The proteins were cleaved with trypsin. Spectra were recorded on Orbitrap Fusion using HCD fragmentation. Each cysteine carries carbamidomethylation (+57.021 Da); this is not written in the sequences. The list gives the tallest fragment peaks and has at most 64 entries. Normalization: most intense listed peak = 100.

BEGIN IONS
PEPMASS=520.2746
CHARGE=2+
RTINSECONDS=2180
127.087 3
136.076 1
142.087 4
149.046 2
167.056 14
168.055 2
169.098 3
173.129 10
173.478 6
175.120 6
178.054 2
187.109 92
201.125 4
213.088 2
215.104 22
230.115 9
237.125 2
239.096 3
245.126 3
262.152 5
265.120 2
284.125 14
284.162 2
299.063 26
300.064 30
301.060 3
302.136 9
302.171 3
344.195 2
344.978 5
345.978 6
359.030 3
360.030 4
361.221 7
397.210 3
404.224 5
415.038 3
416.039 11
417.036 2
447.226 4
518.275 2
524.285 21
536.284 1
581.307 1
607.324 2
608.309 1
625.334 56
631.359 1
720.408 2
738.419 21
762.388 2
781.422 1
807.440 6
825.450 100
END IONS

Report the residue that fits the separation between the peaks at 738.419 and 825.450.
The distance between the peaks is 87.031, which fits the residue mass of serine (S), 87.032.

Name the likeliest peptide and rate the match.
DVSLTYVSR
Confidence: confident
Next best: n/a

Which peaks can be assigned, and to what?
{"y1": 175.120, "y2": 262.152, "y3": 361.221, "y4": 524.285, "y5": 625.334, "y6": 738.419, "y7": 825.450, "b2": 215.104, "b3": 302.136, "y2-NH3": 245.126, "y3-NH3": 344.195, "y5-H2O": 607.324, "y5-NH3": 608.309, "y6-H2O": 720.408, "y7-H2O": 807.440, "y7-H2O++": 404.224, "b3-H2O": 284.125, "b4-H2O": 397.210, "a2": 187.109, "SL-CO internal": 173.129, "SL internal": 201.125, "TY-CO internal": 237.125, "TY internal": 265.120, "SLT-H2O internal": 284.162, "SLT internal": 302.171, "immonium Y": 136.076}